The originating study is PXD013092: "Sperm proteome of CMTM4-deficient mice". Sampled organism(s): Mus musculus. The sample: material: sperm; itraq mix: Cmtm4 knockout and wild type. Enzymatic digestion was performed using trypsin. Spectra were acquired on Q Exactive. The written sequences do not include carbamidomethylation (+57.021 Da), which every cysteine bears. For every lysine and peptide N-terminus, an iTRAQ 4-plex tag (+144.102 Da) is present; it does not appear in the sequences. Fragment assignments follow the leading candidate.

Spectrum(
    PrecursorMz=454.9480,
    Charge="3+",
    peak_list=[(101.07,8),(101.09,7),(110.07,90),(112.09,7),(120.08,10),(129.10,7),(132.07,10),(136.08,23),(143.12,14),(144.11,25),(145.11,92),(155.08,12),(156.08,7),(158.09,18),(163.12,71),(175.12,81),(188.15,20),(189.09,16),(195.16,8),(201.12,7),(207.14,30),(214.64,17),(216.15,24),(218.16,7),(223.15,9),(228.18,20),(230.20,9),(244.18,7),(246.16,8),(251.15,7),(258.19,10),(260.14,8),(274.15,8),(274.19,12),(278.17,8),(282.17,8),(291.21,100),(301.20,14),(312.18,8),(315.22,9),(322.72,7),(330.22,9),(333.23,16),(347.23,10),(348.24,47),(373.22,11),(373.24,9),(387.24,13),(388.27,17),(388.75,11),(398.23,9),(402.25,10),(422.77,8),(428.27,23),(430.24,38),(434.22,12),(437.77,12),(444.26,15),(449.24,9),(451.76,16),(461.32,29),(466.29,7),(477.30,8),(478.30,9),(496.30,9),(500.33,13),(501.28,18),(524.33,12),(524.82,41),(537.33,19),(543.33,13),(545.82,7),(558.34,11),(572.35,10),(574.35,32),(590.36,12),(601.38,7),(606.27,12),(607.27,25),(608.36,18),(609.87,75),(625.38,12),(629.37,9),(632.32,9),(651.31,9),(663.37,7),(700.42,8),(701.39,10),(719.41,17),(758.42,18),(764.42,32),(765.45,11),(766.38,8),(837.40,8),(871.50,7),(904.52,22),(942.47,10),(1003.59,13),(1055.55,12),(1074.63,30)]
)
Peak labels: 145.11 (tag ion) | 188.15 (a1) | 216.15 (b1) | 274.19 (y1-NH3) | 291.21 (y1) | 315.22 (b2) | 322.72 (b4 2+) | 330.22 (y2-H2O) | 348.24 (y2) | 387.24 (b5 2+) | 451.76 (b6 2+) | 461.32 (y3) | 496.30 (y6 2+) | 524.82 (y7 2+) | 558.34 (int VGKE) | 572.35 (y4-H2O) | 574.35 (y8 2+) | 590.36 (y4) | 701.39 (y5-H2O) | 719.41 (y5)
Likeliest peptide: AVGKEELGK (prob. 99%)
PTMs: only the fixed ones
Molecular formula: C52[13C]9H107N14[15N]3O17
Calculated monoisotopic mass: 1361.8244 Da
Precursor mass error: -1.6 ppm
Bonds covered: 8 of 8
Species: Mus musculus
Observed mass: 1361.822 Da